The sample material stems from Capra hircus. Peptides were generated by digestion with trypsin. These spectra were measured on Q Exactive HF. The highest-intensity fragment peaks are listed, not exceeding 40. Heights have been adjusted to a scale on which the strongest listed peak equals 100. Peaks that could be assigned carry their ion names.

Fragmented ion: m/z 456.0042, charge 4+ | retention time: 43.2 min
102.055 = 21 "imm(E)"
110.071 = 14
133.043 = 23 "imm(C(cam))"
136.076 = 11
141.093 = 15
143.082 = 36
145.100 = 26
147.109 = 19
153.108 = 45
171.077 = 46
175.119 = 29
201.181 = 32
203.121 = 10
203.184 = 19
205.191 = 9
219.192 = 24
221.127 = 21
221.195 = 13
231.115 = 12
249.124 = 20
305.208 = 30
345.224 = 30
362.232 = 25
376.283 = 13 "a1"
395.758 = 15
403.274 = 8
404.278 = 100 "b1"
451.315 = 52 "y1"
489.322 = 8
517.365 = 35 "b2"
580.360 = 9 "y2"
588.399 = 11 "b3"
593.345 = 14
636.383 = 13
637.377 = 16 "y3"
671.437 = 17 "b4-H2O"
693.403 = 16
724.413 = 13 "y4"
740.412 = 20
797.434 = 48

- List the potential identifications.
  (+304.21)-VIATFTC(+57.02)SGEK(+304.21)
Match probability: 0.99

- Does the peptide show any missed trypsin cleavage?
  Zero missed sites.